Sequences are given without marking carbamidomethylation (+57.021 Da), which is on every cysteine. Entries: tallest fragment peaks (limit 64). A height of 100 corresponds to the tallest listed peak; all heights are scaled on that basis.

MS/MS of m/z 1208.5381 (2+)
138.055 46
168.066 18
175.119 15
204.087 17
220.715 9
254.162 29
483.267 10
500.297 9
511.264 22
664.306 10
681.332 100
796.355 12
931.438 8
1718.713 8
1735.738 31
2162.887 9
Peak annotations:
175.119 y1+ +R
681.332 y5+
796.355 y6+ +N[+0.9840]
2162.887 y20+
254.162 b2+ +RP
511.264 b5+ +GAE
931.438 b9+
1735.738 b17+
664.306 y5-NH3+
1718.713 b17-NH3+
483.267 a5+
First choice: RPGAEPGHEGSTGHSYN[+0.9840]QYSQR
Probability correct: 90%
Modifications: deamidation on N17 | Monoisotopic mass: 2415.0588 Da | Error: +1.2 ppm | Share of listed intensity explained: 72% | Bonds covered: 6 of 21

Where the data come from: Organism: Equus caballus. Synovial fluid treated with hyaluronidase, low-abundance proteins enriched with ProteoMiner beads, on-bead trypsin digestion with RapiGest; nano-LC C18 2 h gradient, Q Exactive HF positive DDA top12 HCD; Progenesis QI label-free quantification. Recorded for this sample: material: synovial fluid; health: osteochondrosis; extract: ProteoMiner low-abundance protein enrichment, on-bead tryptic digest. The proteins underwent trypsin digestion.